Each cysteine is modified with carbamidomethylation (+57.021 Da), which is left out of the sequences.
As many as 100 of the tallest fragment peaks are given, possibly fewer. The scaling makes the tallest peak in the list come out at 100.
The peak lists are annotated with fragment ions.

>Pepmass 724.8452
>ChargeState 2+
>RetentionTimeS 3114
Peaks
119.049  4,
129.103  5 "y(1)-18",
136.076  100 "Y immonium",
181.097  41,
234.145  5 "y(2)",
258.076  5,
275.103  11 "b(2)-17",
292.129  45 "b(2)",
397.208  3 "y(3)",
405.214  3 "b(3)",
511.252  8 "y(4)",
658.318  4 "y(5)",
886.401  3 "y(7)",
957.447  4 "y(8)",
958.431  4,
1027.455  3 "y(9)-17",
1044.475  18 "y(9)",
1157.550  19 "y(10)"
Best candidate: YQLSANNFNYSK
Estimated confidence: confident, 99%
Molecular formula: C65H93N17O21
Calculated mass: 1447.6732 Da
Mass error: +1.8 ppm
Intensity explained: 81%
Cleavages seen: 8 of 11
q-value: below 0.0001
From protein: Transporter substrate-binding domain-containing protein (IGS65_005615, A0AAX1JZT6)
Residues: 91-102
Taxon: Streptococcus mutans
Neutral mass: 1447.676 Da
Stretches of unproven order: Y1-Q2, S11-K12

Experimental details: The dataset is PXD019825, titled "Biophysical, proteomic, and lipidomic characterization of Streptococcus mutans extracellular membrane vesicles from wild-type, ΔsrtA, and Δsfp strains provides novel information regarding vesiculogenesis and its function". Species: Streptococcus mutans serotype C. Conditions of this sample: material: cytoplasmic membrane; medium: Terleckyj defined medium; genotype: sfp deletion. Digested with trypsin. Acquisition was done on Q Exactive HF.